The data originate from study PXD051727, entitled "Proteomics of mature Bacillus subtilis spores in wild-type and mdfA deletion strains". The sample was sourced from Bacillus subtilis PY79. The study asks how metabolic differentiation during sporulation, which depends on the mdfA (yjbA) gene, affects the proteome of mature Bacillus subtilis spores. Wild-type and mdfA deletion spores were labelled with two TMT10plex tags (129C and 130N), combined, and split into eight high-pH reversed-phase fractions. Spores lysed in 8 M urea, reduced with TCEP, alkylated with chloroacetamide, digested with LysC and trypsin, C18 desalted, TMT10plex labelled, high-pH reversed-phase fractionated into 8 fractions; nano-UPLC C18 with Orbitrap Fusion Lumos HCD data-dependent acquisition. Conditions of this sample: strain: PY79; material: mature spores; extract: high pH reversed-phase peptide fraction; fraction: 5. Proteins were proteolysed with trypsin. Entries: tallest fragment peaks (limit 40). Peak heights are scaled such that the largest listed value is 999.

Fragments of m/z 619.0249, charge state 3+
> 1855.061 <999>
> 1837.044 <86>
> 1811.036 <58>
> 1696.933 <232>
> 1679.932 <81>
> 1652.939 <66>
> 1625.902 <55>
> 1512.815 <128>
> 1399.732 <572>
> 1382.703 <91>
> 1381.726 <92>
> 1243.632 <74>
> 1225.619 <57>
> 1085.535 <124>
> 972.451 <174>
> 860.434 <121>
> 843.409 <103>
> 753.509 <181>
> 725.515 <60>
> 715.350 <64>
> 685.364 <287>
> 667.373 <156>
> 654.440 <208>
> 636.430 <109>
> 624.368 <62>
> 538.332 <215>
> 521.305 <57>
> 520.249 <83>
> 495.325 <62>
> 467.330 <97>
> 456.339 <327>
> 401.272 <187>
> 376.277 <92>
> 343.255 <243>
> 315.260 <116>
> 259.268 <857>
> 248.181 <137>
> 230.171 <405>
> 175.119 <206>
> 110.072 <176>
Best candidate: (+229.16)-LIPTVIEQTNRGER (good, 90%)
Modified residues: a TMT 6/10/11-plex tag on the N-terminus
Monoisotopic mass: 1854.0526 Da
Error: +0.1 ppm
Intensity explained: 58%
Cleavages seen: 6 of 13
Protein's organism: Bacillus subtilis
Residues whose order the peaks leave open: P3-T4, I6-E7, Q8-E13
Assignments: 175.12 = y1+; 860.43 = y7+; 1399.73 = y12+; 1512.82 = y13+; 343.26 = b1+; 456.34 = b2+; 654.44 = b4+; 753.51 = b5+; 715.35 = y6-NH3+; 843.41 = y7-NH3+; 972.45 = y8-NH3+; 1085.54 = y9-NH3+; 1381.73 = y12-H2O+; 1382.70 = y12-NH3+; 636.43 = b4-H2O+; 315.26 = a1+; 725.52 = a5+; 1855.06 = parent+; 230.17 = cleaved tag